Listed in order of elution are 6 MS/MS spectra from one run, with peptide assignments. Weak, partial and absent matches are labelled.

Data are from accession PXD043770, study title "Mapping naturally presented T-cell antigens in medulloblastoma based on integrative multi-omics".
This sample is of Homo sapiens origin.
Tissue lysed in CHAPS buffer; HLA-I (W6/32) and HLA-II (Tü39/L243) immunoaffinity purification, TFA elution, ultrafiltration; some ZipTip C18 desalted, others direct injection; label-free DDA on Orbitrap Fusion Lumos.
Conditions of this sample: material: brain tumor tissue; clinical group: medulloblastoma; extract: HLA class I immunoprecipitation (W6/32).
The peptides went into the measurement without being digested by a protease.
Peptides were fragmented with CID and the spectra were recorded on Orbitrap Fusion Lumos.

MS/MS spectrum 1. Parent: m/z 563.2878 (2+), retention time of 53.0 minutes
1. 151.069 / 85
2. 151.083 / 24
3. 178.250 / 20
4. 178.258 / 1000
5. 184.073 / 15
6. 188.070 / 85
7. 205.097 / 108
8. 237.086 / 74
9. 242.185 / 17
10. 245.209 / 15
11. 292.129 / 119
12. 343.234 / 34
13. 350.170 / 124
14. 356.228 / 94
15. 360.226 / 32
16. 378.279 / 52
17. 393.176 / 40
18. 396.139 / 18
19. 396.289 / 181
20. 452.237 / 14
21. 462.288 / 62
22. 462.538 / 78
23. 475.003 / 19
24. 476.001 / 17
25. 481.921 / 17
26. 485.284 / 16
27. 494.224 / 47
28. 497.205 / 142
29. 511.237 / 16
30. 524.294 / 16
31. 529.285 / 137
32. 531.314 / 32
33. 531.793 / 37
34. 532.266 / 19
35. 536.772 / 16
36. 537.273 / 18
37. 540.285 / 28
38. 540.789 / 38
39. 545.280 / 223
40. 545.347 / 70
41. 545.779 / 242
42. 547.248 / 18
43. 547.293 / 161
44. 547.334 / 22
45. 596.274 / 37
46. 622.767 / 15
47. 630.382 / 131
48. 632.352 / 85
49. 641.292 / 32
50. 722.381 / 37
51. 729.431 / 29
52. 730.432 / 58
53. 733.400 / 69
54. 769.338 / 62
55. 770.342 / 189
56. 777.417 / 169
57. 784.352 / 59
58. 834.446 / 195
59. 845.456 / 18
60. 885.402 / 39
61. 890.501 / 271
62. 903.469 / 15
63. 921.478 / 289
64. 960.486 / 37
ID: RITNFTTSW
Match confidence: almost certain
Peak assignments:
1. 151.069 / 85 unknown
2. 151.083 / 24 unknown
3. 178.250 / 20 unknown
4. 178.258 / 1000 unknown
5. 184.073 / 15 unknown
6. 188.070 / 85 unknown
7. 205.097 / 108 y1
8. 237.086 / 74 unknown
9. 242.185 / 17 unknown
10. 245.209 / 15 unknown
11. 292.129 / 119 y2
12. 343.234 / 34 unknown
13. 350.170 / 124 unknown
14. 356.228 / 94 unknown
15. 360.226 / 32 unknown
16. 378.279 / 52 unknown
17. 393.176 / 40 y3
18. 396.139 / 18 unknown
19. 396.289 / 181 unknown
20. 452.237 / 14 b8-H2O++
21. 462.288 / 62 unknown
22. 462.538 / 78 unknown
23. 475.003 / 19 unknown
24. 476.001 / 17 unknown
25. 481.921 / 17 unknown
26. 485.284 / 16 b4
27. 494.224 / 47 y4
28. 497.205 / 142 unknown
29. 511.237 / 16 unknown
30. 524.294 / 16 unknown
31. 529.285 / 137 unknown
32. 531.314 / 32 unknown
33. 531.793 / 37 unknown
34. 532.266 / 19 unknown
35. 536.772 / 16 unknown
36. 537.273 / 18 unknown
37. 540.285 / 28 unknown
38. 540.789 / 38 unknown
39. 545.280 / 223 unknown
40. 545.347 / 70 unknown
41. 545.779 / 242 unknown
42. 547.248 / 18 unknown
43. 547.293 / 161 unknown
44. 547.334 / 22 unknown
45. 596.274 / 37 unknown
46. 622.767 / 15 unknown
47. 630.382 / 131 unknown
48. 632.352 / 85 b5
49. 641.292 / 32 y5
50. 722.381 / 37 unknown
51. 729.431 / 29 unknown
52. 730.432 / 58 unknown
53. 733.400 / 69 b6
54. 769.338 / 62 unknown
55. 770.342 / 189 unknown
56. 777.417 / 169 unknown
57. 784.352 / 59 unknown
58. 834.446 / 195 b7
59. 845.456 / 18 unknown
60. 885.402 / 39 unknown
61. 890.501 / 271 unknown
62. 903.469 / 15 b8-H2O
63. 921.478 / 289 b8
64. 960.486 / 37 unknown

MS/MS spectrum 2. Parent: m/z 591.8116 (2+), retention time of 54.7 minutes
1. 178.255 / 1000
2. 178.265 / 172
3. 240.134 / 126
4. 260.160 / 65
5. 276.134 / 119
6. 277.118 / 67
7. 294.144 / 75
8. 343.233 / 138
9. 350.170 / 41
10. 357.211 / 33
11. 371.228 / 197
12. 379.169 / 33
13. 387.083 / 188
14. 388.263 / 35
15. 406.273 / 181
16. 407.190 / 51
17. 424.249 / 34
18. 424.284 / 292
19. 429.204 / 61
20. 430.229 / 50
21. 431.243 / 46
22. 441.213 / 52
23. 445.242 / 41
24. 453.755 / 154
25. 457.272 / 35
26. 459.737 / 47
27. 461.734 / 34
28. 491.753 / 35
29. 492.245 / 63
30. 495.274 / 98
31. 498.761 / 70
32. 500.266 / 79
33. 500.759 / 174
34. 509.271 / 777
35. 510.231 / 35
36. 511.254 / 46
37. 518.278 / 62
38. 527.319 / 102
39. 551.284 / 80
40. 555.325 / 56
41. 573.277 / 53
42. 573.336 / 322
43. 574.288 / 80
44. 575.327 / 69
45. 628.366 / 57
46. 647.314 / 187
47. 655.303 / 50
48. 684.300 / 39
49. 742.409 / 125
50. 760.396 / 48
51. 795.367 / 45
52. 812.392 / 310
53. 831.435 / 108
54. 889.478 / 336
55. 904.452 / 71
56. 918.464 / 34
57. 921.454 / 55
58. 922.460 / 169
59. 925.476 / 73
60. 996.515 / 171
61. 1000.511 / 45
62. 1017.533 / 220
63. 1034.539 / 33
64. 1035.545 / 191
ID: VSAIKENFQF
Match confidence: almost certain
Peak assignments:
1. 178.255 / 1000 unknown
2. 178.265 / 172 unknown
3. 240.134 / 126 b3-H2O
4. 260.160 / 65 unknown
5. 276.134 / 119 y2-H2O
6. 277.118 / 67 y2-NH3
7. 294.144 / 75 y2
8. 343.233 / 138 a4
9. 350.170 / 41 unknown
10. 357.211 / 33 unknown
11. 371.228 / 197 b4
12. 379.169 / 33 unknown
13. 387.083 / 188 unknown
14. 388.263 / 35 unknown
15. 406.273 / 181 unknown
16. 407.190 / 51 unknown
17. 424.249 / 34 unknown
18. 424.284 / 292 unknown
19. 429.204 / 61 unknown
20. 430.229 / 50 unknown
21. 431.243 / 46 unknown
22. 441.213 / 52 y3
23. 445.242 / 41 b8++
24. 453.755 / 154 unknown
25. 457.272 / 35 unknown
26. 459.737 / 47 unknown
27. 461.734 / 34 unknown
28. 491.753 / 35 unknown
29. 492.245 / 63 unknown
30. 495.274 / 98 unknown
31. 498.761 / 70 y8++
32. 500.266 / 79 b9-H2O++
33. 500.759 / 174 b9-NH3++
34. 509.271 / 777 b9++
35. 510.231 / 35 unknown
36. 511.254 / 46 unknown
37. 518.278 / 62 unknown
38. 527.319 / 102 unknown
39. 551.284 / 80 unknown
40. 555.325 / 56 unknown
41. 573.277 / 53 unknown
42. 573.336 / 322 unknown
43. 574.288 / 80 unknown
44. 575.327 / 69 unknown
45. 628.366 / 57 b6
46. 647.314 / 187 unknown
47. 655.303 / 50 unknown
48. 684.300 / 39 y5
49. 742.409 / 125 b7
50. 760.396 / 48 unknown
51. 795.367 / 45 y6-NH3
52. 812.392 / 310 y6
53. 831.435 / 108 unknown
54. 889.478 / 336 b8
55. 904.452 / 71 unknown
56. 918.464 / 34 unknown
57. 921.454 / 55 unknown
58. 922.460 / 169 unknown
59. 925.476 / 73 y7
60. 996.515 / 171 y8
61. 1000.511 / 45 b9-NH3
62. 1017.533 / 220 b9
63. 1034.539 / 33 unknown
64. 1035.545 / 191 unknown

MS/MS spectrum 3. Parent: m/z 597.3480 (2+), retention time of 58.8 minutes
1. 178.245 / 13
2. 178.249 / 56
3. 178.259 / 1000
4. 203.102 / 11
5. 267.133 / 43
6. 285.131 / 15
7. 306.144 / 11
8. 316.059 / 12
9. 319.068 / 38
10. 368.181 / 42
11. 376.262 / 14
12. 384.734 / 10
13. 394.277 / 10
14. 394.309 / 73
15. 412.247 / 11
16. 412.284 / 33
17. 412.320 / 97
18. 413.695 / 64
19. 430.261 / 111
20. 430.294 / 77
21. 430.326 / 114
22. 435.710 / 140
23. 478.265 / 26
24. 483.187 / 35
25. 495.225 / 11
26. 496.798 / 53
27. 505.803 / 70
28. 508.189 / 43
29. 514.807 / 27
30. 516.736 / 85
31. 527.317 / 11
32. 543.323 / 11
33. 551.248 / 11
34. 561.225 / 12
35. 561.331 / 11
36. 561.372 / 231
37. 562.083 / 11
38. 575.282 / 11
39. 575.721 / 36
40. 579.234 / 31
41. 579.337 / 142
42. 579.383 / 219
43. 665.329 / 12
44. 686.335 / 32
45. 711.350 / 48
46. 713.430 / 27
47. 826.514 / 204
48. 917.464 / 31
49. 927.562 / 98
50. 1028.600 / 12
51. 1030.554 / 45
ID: ITLRQTITTF
Match confidence: more likely than not
Peak assignments:
1. 178.245 / 13 unknown
2. 178.249 / 56 unknown
3. 178.259 / 1000 unknown
4. 203.102 / 11 unknown
5. 267.133 / 43 y2
6. 285.131 / 15 unknown
7. 306.144 / 11 unknown
8. 316.059 / 12 unknown
9. 319.068 / 38 unknown
10. 368.181 / 42 y3
11. 376.262 / 14 unknown
12. 384.734 / 10 unknown
13. 394.277 / 10 unknown
14. 394.309 / 73 unknown
15. 412.247 / 11 unknown
16. 412.284 / 33 unknown
17. 412.320 / 97 unknown
18. 413.695 / 64 unknown
19. 430.261 / 111 unknown
20. 430.294 / 77 unknown
21. 430.326 / 114 unknown
22. 435.710 / 140 unknown
23. 478.265 / 26 unknown
24. 483.187 / 35 unknown
25. 495.225 / 11 unknown
26. 496.798 / 53 unknown
27. 505.803 / 70 b9-H2O++
28. 508.189 / 43 unknown
29. 514.807 / 27 b9++
30. 516.736 / 85 unknown
31. 527.317 / 11 unknown
32. 543.323 / 11 unknown
33. 551.248 / 11 unknown
34. 561.225 / 12 unknown
35. 561.331 / 11 unknown
36. 561.372 / 231 unknown
37. 562.083 / 11 unknown
38. 575.282 / 11 unknown
39. 575.721 / 36 unknown
40. 579.234 / 31 unknown
41. 579.337 / 142 unknown
42. 579.383 / 219 unknown
43. 665.329 / 12 unknown
44. 686.335 / 32 unknown
45. 711.350 / 48 unknown
46. 713.430 / 27 b6
47. 826.514 / 204 b7
48. 917.464 / 31 unknown
49. 927.562 / 98 b8
50. 1028.600 / 12 b9
51. 1030.554 / 45 unknown

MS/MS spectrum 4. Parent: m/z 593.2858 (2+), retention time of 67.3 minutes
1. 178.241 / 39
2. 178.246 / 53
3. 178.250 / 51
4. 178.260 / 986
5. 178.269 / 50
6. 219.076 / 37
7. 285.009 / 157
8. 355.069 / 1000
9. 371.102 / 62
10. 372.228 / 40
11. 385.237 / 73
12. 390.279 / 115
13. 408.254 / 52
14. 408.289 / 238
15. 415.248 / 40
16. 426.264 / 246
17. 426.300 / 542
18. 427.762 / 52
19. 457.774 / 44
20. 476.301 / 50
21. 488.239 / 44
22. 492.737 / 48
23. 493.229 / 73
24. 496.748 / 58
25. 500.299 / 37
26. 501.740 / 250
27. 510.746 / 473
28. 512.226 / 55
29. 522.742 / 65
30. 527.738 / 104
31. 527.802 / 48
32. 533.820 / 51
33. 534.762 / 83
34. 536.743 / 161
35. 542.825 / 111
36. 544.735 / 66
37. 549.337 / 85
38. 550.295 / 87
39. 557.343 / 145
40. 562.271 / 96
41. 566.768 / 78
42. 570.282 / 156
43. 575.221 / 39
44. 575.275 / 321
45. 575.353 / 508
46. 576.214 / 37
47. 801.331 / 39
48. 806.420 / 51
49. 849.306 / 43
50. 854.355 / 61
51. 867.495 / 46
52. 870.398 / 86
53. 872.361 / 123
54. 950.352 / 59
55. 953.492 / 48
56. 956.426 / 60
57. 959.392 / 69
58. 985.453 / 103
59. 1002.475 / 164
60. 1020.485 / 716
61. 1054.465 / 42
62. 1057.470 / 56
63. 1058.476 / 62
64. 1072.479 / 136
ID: ISLSACM[+15.9949]GQLF
Match confidence: highly likely
Peak assignments:
1. 178.241 / 39 unknown
2. 178.246 / 53 unknown
3. 178.250 / 51 unknown
4. 178.260 / 986 unknown
5. 178.269 / 50 unknown
6. 219.076 / 37 unknown
7. 285.009 / 157 unknown
8. 355.069 / 1000 unknown
9. 371.102 / 62 unknown
10. 372.228 / 40 unknown
11. 385.237 / 73 unknown
12. 390.279 / 115 unknown
13. 408.254 / 52 unknown
14. 408.289 / 238 unknown
15. 415.248 / 40 unknown
16. 426.264 / 246 unknown
17. 426.300 / 542 unknown
18. 427.762 / 52 unknown
19. 457.774 / 44 unknown
20. 476.301 / 50 unknown
21. 488.239 / 44 unknown
22. 492.737 / 48 unknown
23. 493.229 / 73 unknown
24. 496.748 / 58 unknown
25. 500.299 / 37 unknown
26. 501.740 / 250 unknown
27. 510.746 / 473 unknown
28. 512.226 / 55 unknown
29. 522.742 / 65 unknown
30. 527.738 / 104 unknown
31. 527.802 / 48 unknown
32. 533.820 / 51 unknown
33. 534.762 / 83 unknown
34. 536.743 / 161 unknown
35. 542.825 / 111 unknown
36. 544.735 / 66 unknown
37. 549.337 / 85 unknown
38. 550.295 / 87 unknown
39. 557.343 / 145 unknown
40. 562.271 / 96 unknown
41. 566.768 / 78 unknown
42. 570.282 / 156 unknown
43. 575.221 / 39 unknown
44. 575.275 / 321 b6
45. 575.353 / 508 unknown
46. 576.214 / 37 unknown
47. 801.331 / 39 unknown
48. 806.420 / 51 unknown
49. 849.306 / 43 unknown
50. 854.355 / 61 y8-H2O
51. 867.495 / 46 unknown
52. 870.398 / 86 unknown
53. 872.361 / 123 y8
54. 950.352 / 59 unknown
55. 953.492 / 48 unknown
56. 956.426 / 60 unknown
57. 959.392 / 69 unknown
58. 985.453 / 103 y9
59. 1002.475 / 164 b10-H2O
60. 1020.485 / 716 b10
61. 1054.465 / 42 y10-H2O
62. 1057.470 / 56 unknown
63. 1058.476 / 62 unknown
64. 1072.479 / 136 y10

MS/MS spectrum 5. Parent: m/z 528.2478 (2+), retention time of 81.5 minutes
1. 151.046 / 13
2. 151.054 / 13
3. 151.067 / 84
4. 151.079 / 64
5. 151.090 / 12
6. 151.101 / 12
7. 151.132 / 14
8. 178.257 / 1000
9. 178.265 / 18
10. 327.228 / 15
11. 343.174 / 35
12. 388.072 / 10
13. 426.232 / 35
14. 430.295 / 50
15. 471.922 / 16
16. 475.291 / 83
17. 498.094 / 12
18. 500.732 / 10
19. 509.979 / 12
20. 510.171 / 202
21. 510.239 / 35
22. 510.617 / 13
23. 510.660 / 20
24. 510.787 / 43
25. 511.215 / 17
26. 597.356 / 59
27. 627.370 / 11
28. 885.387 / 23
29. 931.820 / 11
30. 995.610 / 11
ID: unassigned

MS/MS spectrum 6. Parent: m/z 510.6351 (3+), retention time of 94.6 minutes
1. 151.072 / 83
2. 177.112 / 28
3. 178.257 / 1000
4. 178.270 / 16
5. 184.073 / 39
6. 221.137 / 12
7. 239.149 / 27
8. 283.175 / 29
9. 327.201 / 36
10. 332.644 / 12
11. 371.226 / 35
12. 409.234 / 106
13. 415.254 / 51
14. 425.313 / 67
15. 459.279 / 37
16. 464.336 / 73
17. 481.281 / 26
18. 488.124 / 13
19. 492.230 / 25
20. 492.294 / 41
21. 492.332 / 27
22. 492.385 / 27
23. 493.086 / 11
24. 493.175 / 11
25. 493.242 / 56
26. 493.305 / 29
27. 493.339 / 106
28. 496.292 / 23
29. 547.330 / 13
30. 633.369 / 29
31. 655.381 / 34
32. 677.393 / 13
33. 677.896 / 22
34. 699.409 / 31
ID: unassigned